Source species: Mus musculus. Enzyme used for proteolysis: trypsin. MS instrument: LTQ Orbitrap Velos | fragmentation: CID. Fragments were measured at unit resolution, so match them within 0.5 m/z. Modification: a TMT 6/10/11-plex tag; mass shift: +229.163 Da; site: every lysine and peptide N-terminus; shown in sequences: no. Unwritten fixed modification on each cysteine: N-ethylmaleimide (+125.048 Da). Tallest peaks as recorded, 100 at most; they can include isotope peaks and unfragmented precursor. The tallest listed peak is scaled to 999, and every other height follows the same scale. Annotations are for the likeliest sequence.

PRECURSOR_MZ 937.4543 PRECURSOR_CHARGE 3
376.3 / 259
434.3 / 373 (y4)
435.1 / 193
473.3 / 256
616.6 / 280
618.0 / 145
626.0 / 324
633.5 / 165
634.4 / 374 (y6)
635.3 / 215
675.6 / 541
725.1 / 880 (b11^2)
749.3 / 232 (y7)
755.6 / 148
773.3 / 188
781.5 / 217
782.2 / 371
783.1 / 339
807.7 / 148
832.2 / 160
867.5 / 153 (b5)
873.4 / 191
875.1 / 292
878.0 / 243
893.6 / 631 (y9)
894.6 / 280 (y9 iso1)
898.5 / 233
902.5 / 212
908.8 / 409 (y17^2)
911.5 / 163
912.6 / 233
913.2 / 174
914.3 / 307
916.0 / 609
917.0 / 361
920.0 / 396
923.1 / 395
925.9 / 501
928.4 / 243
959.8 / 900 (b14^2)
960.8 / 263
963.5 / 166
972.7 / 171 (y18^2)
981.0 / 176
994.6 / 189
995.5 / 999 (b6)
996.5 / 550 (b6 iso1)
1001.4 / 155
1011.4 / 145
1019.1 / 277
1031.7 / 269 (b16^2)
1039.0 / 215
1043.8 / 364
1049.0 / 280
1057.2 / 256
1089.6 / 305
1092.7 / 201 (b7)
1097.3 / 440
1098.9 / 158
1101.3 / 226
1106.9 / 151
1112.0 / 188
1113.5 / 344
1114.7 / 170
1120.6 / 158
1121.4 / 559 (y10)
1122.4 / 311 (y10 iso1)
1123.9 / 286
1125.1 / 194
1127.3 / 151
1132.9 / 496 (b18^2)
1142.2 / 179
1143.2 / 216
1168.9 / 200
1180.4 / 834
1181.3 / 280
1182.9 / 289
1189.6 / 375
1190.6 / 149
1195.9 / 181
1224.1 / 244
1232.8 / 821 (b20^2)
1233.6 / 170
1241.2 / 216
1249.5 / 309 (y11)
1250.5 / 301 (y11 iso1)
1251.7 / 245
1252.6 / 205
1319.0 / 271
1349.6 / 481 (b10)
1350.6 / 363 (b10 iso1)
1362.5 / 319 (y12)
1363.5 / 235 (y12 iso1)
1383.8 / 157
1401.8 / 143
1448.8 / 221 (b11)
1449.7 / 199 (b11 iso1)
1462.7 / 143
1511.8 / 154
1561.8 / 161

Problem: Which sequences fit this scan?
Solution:
  VMEMFQPSAVVLQCGSDSLSGDR 99%